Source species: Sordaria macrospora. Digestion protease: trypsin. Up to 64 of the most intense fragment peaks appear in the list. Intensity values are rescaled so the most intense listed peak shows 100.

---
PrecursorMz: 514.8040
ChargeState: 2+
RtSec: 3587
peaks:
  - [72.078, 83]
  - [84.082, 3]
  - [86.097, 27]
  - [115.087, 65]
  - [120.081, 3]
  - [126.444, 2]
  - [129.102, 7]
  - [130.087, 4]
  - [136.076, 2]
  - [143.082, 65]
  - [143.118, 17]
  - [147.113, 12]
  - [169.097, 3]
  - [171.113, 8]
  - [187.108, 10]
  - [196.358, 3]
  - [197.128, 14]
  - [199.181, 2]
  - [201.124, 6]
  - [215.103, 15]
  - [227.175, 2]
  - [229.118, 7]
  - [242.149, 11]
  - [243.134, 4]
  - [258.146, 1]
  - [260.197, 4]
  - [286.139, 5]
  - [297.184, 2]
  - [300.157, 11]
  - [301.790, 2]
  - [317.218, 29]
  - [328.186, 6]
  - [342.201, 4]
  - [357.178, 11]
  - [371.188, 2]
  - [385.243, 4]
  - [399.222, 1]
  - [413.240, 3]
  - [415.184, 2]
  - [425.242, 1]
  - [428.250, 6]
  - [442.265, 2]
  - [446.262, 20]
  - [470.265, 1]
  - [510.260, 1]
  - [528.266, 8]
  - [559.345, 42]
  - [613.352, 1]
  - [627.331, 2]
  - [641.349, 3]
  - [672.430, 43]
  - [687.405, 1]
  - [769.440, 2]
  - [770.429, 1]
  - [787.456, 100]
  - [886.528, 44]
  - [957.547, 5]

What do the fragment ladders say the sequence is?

Precursor m/z = 514.8040, charge = 2+, neutral mass = 1027.593 Da.

y ladder from the C-terminus, baseline water + proton = 19.018:
y1 147.113: +128.095 = K
y2 260.197: +113.084 = L/I
y3 317.218: +57.021 = G
y4 446.262: +129.044 = E
y5 559.345: +113.083 = L/I
y6 672.430: +113.085 = L/I
y7 787.456: +115.026 = D
y8 886.528: +99.072 = V
Remaining mass between the last y ion and MH+: 142.07 = a mass that would fit A + A

Stepping through the b ions from the N-terminus, beginning from a proton (1.007):
b2 143.082: +142.075 = a mass that would fit A + A
b3 242.149: +99.067 = V
b4 357.178: +115.029 = D
b5 470.265: +113.087 = L/I

So far the sequence reads (142.075 Da)VDLLEGLK, with masses in place of the unread parts. L = Leu or Ile.

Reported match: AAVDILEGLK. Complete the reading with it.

Gap 142.075 -> AA (142.074)
Calculated mass 1027.591 Da; observed 1027.593 Da.

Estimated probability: 99%
Annotated peaks:
* 72.078 = immonium V
* 84.082 = immonium K-NH3
* 86.097 = immonium L/I
* 115.087 = a_2
* 129.102 = y_1-H2O
* 130.087 = y_1-NH3
* 143.082 = b_2
* 143.118 = int. AV-CO
* 147.113 = y_1
* 171.113 = int. AV
* 187.108 = int. VD-CO
* 199.181 = int. IL-CO
* 201.124 = int. DI-CO
* 215.103 = int. VD
* 227.175 = int. IL
* 229.118 = int. DI
* 242.149 = b_3
* 243.134 = int. LE
* 260.197 = y_2
* 286.139 = int. AVD
* 300.157 = int. LEG
* 317.218 = y_3
* 328.186 = int. VDI
* 342.201 = int. DIL
* 357.178 = b_4
* 399.222 = int. AVDI
* 413.240 = int. ILEG
* 428.250 = y_4-H2O
* 442.265 = a_5
* 446.262 = y_4
* 470.265 = b_5
* 559.345 = y_5
* 672.430 = y_6
* 769.440 = y_7-H2O
* 770.429 = y_7-NH3
* 787.456 = y_7
* 886.528 = y_8